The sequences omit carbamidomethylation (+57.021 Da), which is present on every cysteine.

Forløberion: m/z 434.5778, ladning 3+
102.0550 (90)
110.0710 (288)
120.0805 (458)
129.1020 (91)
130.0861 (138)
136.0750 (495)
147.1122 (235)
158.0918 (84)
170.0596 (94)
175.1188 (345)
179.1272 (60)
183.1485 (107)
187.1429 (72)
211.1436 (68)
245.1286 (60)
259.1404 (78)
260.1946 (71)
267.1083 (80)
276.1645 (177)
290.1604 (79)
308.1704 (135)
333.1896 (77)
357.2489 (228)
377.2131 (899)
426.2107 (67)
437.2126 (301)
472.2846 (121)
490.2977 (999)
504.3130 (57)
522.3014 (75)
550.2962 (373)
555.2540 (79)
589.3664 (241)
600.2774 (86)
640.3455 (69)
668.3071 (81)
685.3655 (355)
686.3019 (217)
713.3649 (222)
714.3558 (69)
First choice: GLHELYVLTTR
Est. probability: 0.50
Other candidates: GIHELYVLTTR [0.50]
Leucine and isoleucine cannot be told apart here.
Precursor neutral mass: 1300.712 Da
Identified fragments for the first candidate: [(102.0550, "immonium E"), (110.0710, "immonium H"), (136.0750, "immonium Y"), (158.0918, "y1-NH3"), (175.1188, "y1"), (259.1404, "y2-NH3"), (267.1083, "int HE"), (276.1645, "y2"), (290.1604, "b3-H2O"), (308.1704, "b3"), (377.2131, "y3"), (437.2126, "b4"), (472.2846, "y4-H2O"), (490.2977, "y4"), (522.3014, "a5"), (550.2962, "b5"), (589.3664, "y5"), (685.3655, "a6"), (713.3649, "b6")]

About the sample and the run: Digested with trypsin. The peptides were measured on Q Exactive. Note that fragments of known charge are reported as if singly charged.